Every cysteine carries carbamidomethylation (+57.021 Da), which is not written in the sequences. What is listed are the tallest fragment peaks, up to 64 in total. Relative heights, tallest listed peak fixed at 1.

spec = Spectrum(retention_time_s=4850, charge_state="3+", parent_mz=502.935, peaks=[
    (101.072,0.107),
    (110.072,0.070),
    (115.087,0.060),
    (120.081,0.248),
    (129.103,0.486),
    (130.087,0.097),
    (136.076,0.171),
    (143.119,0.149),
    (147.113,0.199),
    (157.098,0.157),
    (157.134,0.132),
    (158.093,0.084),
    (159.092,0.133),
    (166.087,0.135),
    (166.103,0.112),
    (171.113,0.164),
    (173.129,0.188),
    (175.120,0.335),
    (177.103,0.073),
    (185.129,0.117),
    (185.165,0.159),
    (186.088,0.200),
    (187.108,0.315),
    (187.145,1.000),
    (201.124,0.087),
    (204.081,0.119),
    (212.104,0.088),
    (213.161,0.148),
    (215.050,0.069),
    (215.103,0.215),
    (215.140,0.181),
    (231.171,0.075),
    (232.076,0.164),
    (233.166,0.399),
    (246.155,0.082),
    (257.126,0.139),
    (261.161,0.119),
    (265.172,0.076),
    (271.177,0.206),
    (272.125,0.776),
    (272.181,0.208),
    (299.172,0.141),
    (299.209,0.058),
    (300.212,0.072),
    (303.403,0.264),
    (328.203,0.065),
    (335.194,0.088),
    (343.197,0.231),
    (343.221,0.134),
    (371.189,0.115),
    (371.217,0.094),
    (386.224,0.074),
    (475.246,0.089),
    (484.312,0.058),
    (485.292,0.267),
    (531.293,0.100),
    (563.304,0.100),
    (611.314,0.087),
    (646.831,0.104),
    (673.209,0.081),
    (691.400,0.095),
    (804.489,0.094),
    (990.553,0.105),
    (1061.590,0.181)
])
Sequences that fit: {"TLACADALKLDTSK": "99%"}
Chemical formula: C63H111N17O23S | Calculated monoisotopic mass: 1505.7759 Da | Precursor neutral mass: 1505.783 Da
Interpreted peaks: 187.145 (a2) | 129.103 (y1-18) | 147.113 (y1) | 215.140 (b2) | 1061.590 (y10) | 159.092 (y3-18(2+)) | 990.553 (y9) | 646.831 (y12(2+)) | 531.293 (y10(2+)) | 563.304 (y5) | 130.087 (y1-17) | 691.400 (y6) | 804.489 (y7) | 335.194 (y3) | 611.314 (y11(2+))

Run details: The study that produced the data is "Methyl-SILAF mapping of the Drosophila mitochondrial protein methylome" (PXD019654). Biological source: Drosophila melanogaster. Protein digestion was performed with trypsin. How were the ions fragmented? By HCD.